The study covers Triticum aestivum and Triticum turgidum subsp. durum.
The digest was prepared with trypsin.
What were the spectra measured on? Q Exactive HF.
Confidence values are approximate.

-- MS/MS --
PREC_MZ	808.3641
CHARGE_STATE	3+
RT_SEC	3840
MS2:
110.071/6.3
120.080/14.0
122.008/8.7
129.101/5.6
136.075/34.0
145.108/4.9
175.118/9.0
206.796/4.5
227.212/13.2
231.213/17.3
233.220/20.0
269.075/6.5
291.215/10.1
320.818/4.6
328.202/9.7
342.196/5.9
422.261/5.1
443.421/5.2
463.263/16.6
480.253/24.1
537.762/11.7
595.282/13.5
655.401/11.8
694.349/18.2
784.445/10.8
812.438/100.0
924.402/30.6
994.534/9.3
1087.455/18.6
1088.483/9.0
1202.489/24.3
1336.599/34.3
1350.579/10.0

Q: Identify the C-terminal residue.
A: Arginine, symbol R.

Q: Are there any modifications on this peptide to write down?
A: Yes; an iTRAQ 4-plex tag on the N-terminus and methylthio (MMTS) blocking on C8.

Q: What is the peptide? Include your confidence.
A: [iTRAQ4plex]-ERGPVEIC[Methylthio]FDYDDVDAAYR, confident

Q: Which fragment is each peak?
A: 175.118 (y1) | 480.253 (y4) | 595.282 (y5) | 694.349 (y6) | 924.402 (y8) | 1087.455 (y9) | 1202.489 (y10) | 342.196 (b5 2+) | 812.438 (b6) | 463.263 (b7 2+) | 537.762 (b8 2+) | 1336.599 (b10) | 784.445 (a6) | 120.080 (imm(F)) | 136.075 (imm(Y)) | 145.108 (tag ion)

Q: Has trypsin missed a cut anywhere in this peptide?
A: 1 altogether: after R2.

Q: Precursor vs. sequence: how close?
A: m/z (calc) = 808.3637; error = +0.6 ppm.